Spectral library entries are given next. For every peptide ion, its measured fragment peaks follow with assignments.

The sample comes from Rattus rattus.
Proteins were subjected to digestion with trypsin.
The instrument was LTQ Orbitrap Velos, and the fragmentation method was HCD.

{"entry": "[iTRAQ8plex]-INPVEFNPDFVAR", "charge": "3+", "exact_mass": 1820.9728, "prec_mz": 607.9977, "Mz": [102.055, 112.087, 139.087, 141.094, 143.101, 145.104, 145.107, 147.109, 149.116, 153.109, 158.092, 167.081, 169.134, 175.119, 185.092, 195.076, 197.128, 201.184, 203.184, 209.650, 212.103, 213.087, 217.097, 219.149, 219.194, 229.130, 231.113, 235.107, 245.092, 246.156, 247.144, 249.123, 259.108, 262.118, 263.103, 266.672, 277.117, 292.689, 293.076, 294.144, 304.229, 305.210, 314.151, 315.198, 326.171, 327.129, 328.200, 332.161, 342.223, 345.224, 350.732, 352.690, 360.155, 362.171, 373.151, 390.298, 392.686, 413.221, 417.292, 418.294, 429.088, 431.229, 445.120, 445.288, 457.174, 459.223, 474.200, 475.269, 487.316, 492.293, 502.267, 504.342, 530.259, 531.338, 532.336, 590.294, 629.389, 687.352, 700.465, 704.373, 728.459, 801.389, 818.419, 819.410, 829.396, 857.497, 965.487, 1076.508, 1077.496, 1094.526], "height": [24, 16, 28, 34, 29, 26, 27, 31, 14, 43, 47, 15, 181, 172, 28, 25, 42, 27, 15, 14, 29, 152, 32, 38, 20, 62, 47, 17, 10, 53, 26, 38, 14, 29, 30, 52, 14, 21, 24, 16, 20, 99, 19, 24, 41, 14, 15, 19, 29, 35, 12, 13, 150, 14, 25, 52, 28, 14, 11, 323, 18, 39, 125, 19, 17, 30, 13, 17, 46, 300, 14, 84, 11, 37, 999, 29, 40, 20, 18, 214, 28, 20, 30, 12, 20, 37, 50, 11, 14, 69], "annotation": ["immonium E", "immonium R-NH3", "", "", "", "", "", "", "", "", "y1-NH3", "", "internal PV-CO", "y1", "internal PD-CO", "", "internal PV", "", "", "", "internal NP", "internal PD", "", "internal FV-CO", "", "y2-NH3", "", "internal DF-CO", "", "y2", "internal FV", "internal EF-CO", "internal EF-H2O", "internal FN", "internal DF", "", "internal EF", "", "", "", "", "tag ion", "", "", "internal PVE", "internal NPD", "y3-NH3", "", "", "y3", "", "y6²⁺", "internal PDF", "internal DFV", "", "a1", "", "", "", "b1", "", "", "", "", "", "internal PDFV", "internal FNPD", "y4-NH3", "", "y4", "", "a2", "internal PDFVA", "", "b2", "y5-NH3", "b3", "y6-NH3", "a4", "y6", "b4", "y7-NH3", "y7", "y7 13C", "", "b5", "y8", "y9-H2O", "y9-NH3", "y9"]}
Probability correct: 99%

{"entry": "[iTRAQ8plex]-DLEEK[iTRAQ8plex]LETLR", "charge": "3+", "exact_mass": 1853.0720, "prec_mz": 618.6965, "Mz": [101.088, 102.055, 103.088, 112.087, 128.062, 129.102, 130.069, 130.098, 132.069, 139.086, 141.094, 143.101, 145.103, 147.109, 149.117, 153.108, 156.113, 157.098, 158.092, 159.104, 161.111, 163.111, 165.118, 175.119, 187.126, 187.144, 188.110, 188.153, 190.151, 201.124, 201.184, 203.184, 205.190, 213.087, 215.139, 219.194, 221.194, 223.200, 229.118, 240.134, 241.082, 243.134, 271.176, 276.138, 287.144, 288.203, 305.209, 322.236, 326.172, 345.225, 372.223, 388.283, 389.251, 404.280, 419.232, 420.237, 434.252, 445.120, 500.285, 505.328, 518.294, 532.342, 533.321, 598.357, 612.355, 631.378, 634.367, 641.364, 662.363, 668.901, 717.926, 759.475, 763.414, 773.401, 775.441, 787.473, 790.417, 791.407, 804.474, 808.433, 818.446, 841.476, 845.492, 845.979, 847.485, 870.502, 888.512, 913.508, 915.518, 916.510, 919.494, 931.530, 973.527, 1005.510, 1017.561, 1130.641, 1228.629, 1245.667, 1331.697, 1406.789], "height": [36, 131, 28, 68, 30, 50, 38, 39, 27, 64, 113, 132, 128, 111, 32, 45, 44, 86, 152, 124, 140, 144, 67, 726, 39, 130, 73, 38, 33, 76, 723, 374, 175, 40, 92, 199, 115, 46, 32, 33, 26, 93, 68, 27, 33, 115, 96, 50, 54, 65, 36, 28, 294, 31, 38, 999, 66, 73, 75, 68, 187, 31, 194, 39, 157, 231, 53, 37, 219, 26, 30, 76, 44, 26, 100, 27, 52, 164, 34, 109, 25, 28, 40, 26, 41, 26, 58, 30, 28, 51, 62, 47, 68, 30, 38, 117, 32, 105, 39, 27], "annotation": ["", "immonium E", "", "immonium R-NH3", "", "", "", "", "", "", "", "", "", "", "", "", "", "", "y1-NH3", "", "", "", "", "y1", "", "internal TL-CO", "", "", "", "", "", "", "", "", "internal TL", "", "", "", "", "", "", "internal LE", "y2-NH3", "", "", "y2", "tag ion", "", "", "", "y3-NH3", "", "y3", "", "", "b1", "", "", "y4-H2O", "a2", "y4", "y6²⁺", "b2", "", "b5²⁺", "y5", "a3", "", "b3", "b6²⁺", "y9²⁺", "", "a4", "b4-H2O", "", "", "", "b4", "internal LEEK[iTRAQ8plex]", "", "", "", "", "", "", "", "", "", "", "", "", "", "", "", "", "", "", "", "", ""]}
Probability correct: 99%